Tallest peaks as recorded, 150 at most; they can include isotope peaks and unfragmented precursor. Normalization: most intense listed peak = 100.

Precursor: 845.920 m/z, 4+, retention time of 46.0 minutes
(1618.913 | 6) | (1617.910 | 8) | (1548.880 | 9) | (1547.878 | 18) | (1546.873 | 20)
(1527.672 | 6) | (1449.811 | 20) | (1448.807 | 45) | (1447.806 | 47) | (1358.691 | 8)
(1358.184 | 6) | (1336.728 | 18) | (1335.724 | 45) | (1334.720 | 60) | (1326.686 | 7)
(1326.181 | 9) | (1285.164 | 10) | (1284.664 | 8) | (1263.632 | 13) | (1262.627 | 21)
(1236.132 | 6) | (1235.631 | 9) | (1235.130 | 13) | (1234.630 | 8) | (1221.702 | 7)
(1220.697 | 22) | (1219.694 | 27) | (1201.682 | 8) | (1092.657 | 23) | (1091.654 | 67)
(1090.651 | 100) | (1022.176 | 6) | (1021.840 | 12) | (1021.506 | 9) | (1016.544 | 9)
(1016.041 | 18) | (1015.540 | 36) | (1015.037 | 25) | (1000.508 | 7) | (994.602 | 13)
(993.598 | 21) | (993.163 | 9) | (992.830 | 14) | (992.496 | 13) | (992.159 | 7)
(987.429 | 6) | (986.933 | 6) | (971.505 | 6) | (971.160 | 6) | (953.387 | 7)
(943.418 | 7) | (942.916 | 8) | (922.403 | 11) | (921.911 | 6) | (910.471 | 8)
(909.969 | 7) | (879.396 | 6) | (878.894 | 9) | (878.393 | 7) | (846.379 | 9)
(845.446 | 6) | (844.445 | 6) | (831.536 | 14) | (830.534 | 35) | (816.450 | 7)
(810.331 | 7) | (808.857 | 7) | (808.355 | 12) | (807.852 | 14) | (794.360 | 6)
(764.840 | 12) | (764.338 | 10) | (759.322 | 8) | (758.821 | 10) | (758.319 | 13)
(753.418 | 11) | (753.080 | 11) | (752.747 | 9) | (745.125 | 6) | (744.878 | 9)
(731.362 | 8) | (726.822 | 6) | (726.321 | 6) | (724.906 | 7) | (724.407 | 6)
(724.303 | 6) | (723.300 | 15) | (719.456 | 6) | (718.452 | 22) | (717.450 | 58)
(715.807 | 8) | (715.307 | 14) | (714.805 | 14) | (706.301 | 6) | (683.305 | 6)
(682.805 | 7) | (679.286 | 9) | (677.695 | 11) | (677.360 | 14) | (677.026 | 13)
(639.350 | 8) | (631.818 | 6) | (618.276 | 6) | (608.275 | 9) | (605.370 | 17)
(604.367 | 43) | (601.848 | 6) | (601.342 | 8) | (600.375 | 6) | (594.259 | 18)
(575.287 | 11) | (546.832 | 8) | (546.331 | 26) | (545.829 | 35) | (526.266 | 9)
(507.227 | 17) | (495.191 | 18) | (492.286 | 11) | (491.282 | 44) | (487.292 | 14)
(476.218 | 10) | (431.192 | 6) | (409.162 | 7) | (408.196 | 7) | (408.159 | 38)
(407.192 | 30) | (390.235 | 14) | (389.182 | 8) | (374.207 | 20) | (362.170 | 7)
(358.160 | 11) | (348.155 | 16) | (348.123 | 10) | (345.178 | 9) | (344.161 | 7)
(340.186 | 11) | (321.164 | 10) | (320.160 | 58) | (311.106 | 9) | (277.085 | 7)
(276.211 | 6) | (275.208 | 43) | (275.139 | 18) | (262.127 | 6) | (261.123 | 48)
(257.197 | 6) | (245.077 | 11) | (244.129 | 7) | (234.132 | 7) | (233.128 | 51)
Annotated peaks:
m/z 233.128: internal-PY-CO
m/z 234.132: internal-PY-CO iso1
m/z 244.129: internal-DK
m/z 245.077: internal-DE
m/z 257.197: y2-H2O
m/z 261.123: internal-PY
m/z 262.127: internal-PY iso1
m/z 275.208: y2
m/z 276.211: y2 iso1
m/z 277.085: internal-M(+15.99)E
m/z 311.106: internal-YM(+15.99)
m/z 320.160: b3
m/z 321.164: b3 iso1
m/z 345.178: internal-TDK
m/z 348.123: internal-M(+15.99)EA
m/z 348.155: internal-SPY
m/z 358.160: internal-LDE
m/z 374.207: internal-PYI
m/z 389.182: b4-H2O
m/z 390.235: y3
m/z 407.192: b4
m/z 408.159: internal-PYM(+15.99)
m/z 408.196: b4 iso1
m/z 409.162: internal-PYM(+15.99) iso1
m/z 476.218: internal-KM(+15.99)EA
m/z 487.292: internal-PYIL
m/z 491.282: y4
m/z 492.286: y4 iso1
m/z 495.191: internal-SPYM(+15.99)
m/z 507.227: internal-PYM(+15.99)V
m/z 545.829: y9^2
m/z 546.331: y9^2 iso1
m/z 546.832: y9^2 iso2
m/z 600.375: internal-PYILI
m/z 601.342: y10-H2O^2
m/z 601.848: y10-H2O^2 iso1
m/z 604.367: y5
m/z 605.370: y5 iso1
m/z 608.275: internal-PYM(+15.99)VT
m/z 717.450: y6
m/z 718.452: y6 iso1
m/z 719.456: y6 iso2
m/z 723.300: internal-PYM(+15.99)VTD
m/z 724.303: internal-PYM(+15.99)VTD iso1
m/z 724.407: y12^2
m/z 724.906: y12^2 iso1
m/z 830.534: y7
m/z 831.536: y7 iso1
m/z 992.159: y25^3
m/z 992.496: y25^3 iso1
m/z 992.830: y25^3 iso2
m/z 993.163: y25^3 iso3
m/z 993.598: y8
m/z 994.602: y8 iso1
m/z 1090.651: y9
m/z 1091.654: y9 iso1
m/z 1092.657: y9 iso2
m/z 1201.682: y10-H2O
m/z 1219.694: y10
m/z 1220.697: y10 iso1
m/z 1221.702: y10 iso2
m/z 1234.630: y21^2
m/z 1235.130: y21^2 iso1
m/z 1235.631: y21^2 iso2
m/z 1236.132: y21^2 iso3
m/z 1334.720: y11
m/z 1335.724: y11 iso1
m/z 1336.728: y11 iso2
m/z 1447.806: y12
m/z 1448.807: y12 iso1
m/z 1449.811: y12 iso2
m/z 1546.873: y13
m/z 1547.878: y13 iso1
m/z 1548.880: y13 iso2
m/z 1617.910: y14
m/z 1618.913: y14 iso1
Call: GYVSPYM(+15.99)VTDTEKM(+15.99)EAVLDEPYILITDKK [99%]
Chemical formula: C151H238N32O51S2 | Intensity explained: 69% | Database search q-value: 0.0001 | Protein: Chaperonin GroEL (groEL, P48212) | Residues the ladder does not order: G1-V3, P5-V8, T9-E15

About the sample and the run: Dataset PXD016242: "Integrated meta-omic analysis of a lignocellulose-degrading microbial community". The sample: organism: SEM1b microbial consortium (Ruminiclostridium thermocellum, Coprothermobacter proteolyticus, Methanothermobacter thermautotrophicus and others); material: cells from culture; medium: spruce cellulose medium; time: 23 h. enzyme=trypsin. Setup: Q Exactive, HCD.